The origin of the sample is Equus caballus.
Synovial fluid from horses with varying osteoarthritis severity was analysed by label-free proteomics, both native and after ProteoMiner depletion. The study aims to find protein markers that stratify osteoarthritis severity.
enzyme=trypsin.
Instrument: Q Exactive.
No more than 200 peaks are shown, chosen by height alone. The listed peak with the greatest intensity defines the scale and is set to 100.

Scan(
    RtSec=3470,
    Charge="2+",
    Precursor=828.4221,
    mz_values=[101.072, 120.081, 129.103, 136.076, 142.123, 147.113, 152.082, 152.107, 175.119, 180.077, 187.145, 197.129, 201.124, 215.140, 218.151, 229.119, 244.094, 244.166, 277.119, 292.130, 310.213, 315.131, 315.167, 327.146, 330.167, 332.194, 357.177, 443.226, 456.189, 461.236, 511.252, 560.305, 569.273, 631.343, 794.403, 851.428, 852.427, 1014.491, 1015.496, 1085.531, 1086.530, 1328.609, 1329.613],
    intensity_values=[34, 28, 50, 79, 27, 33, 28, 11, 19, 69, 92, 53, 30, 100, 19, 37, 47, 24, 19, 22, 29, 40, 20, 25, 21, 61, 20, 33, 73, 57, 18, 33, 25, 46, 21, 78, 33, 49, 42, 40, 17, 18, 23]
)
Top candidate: LTLDQAYGYAVENAK (confident)
Formula: C74H114N18O25
Calculated monoisotopic mass: 1654.8203 Da
Precursor mass error: +5.7 ppm
Species: Equus caballus
Measured neutral mass: 1654.830 Da
Peak identities: 215.140 b2; 187.145 a2; 136.076 immonium Y; 851.428 y8; 332.194 y3; 461.236 y4; 197.129 b2-18; 129.103 y1-18; 1014.491 y9; 244.094 int DQ; 631.343 y6; 1015.496 y9 iso1; 1085.531 y10; 315.131 int DQA; 229.119 int LD; 101.072 immonium Q; 147.113 y1; 560.305 y5; 852.427 y8 iso1; 443.226 y4-18; 201.124 y2-17; 310.213 b3-18; 1329.613 y12 iso1; 292.130 int AYG; 330.167 int TLD; 794.403 y7; 315.167 y3-17; 357.177 int LDQ; 218.151 y2; 1328.609 y12; 1086.530 y10 iso1